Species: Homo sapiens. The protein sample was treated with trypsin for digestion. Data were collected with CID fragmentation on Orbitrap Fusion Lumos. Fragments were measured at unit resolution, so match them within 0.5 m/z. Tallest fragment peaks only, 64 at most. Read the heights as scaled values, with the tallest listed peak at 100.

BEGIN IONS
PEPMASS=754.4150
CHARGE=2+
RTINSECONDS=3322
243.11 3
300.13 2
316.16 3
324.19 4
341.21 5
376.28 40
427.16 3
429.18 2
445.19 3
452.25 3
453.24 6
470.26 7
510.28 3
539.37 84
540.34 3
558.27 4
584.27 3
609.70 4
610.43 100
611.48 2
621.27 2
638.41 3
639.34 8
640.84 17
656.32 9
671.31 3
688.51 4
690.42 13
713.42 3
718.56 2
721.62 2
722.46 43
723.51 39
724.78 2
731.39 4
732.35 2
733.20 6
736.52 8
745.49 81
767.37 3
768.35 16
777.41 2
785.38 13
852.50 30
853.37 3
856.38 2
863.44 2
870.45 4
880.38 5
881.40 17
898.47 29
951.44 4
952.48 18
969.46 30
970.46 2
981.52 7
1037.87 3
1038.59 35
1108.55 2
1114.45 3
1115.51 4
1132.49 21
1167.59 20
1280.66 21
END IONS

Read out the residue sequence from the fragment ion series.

The precursor, m/z 754.4150 with charge state 2+, has neutral mass 1506.815 Da.

With water plus a proton (19.018) as the starting point, the y ladder from the C-terminus reads:
y1 376.28: +357.26 = K(+229.16)
y2 539.37: +163.09 = Y
y3 610.43: +71.06 = A
y5 852.50: +242.07 = possibly E + L/I, or N + Q
y6 981.52: +129.02 = E
y7 1038.59: +57.07 = G
y8 1167.59: +129.00 = E
y9 1280.66: +113.07 = L/I
From the final y ion to the full peptide (MH+): 227.16 = possibly A + R, or L/I + N, or Q + V

Series: b; read from: N-terminus; start: a proton (1.007):
b 341.21: +340.20 = an open gap
b 470.26: +129.05 = E
b 656.32: +186.06 = possibly W, or A + D, or E + G, or S + V
b 785.38: +129.06 = E
b 898.47: +113.09 = L/I
b 969.46: +70.99 = A
b 1132.49: +163.03 = Y
Delta (MH+ - H2O - last b): 357.32 = K(+229.16)

What the steps support is <227.16>LEGEELAYK(+229.16); they leave the rest open. Each L may be isoleucine.

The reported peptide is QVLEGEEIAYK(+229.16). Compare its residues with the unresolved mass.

227.16 = QV (calculated 227.127)
The whole peptide comes to 1506.813 Da, against 1506.815 measured.

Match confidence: high, 99%
Fragment assignments:
ion	m/z
y3	610.43
y2	539.37
prec-H2O^2	745.49
y1	376.28
y7	1038.59
y5	852.50
b9	969.46
b8	898.47
y9	1280.66
b10	1132.49
y8	1167.59
b9-NH3	952.48
y9^2	640.84
b8-NH3	881.40
b7-NH3	768.35
b7	785.38
y10^2	690.42
b6	656.32
b6-NH3	639.34
y6	981.52
b4	470.26
b4-NH3	453.24
b8-H2O	880.38
b3	341.21
b3-NH3	324.19
b9-H2O	951.44
b10-NH3	1115.51
a8	870.45
b5-NH3	510.28
b4-H2O	452.25
b7-H2O	767.37
b10-H2O	1114.45
b6-H2O	638.41
y2 13C	540.34
y8^2	584.27
y5 13C	853.37
y3 13C	611.48
b9 13C	970.46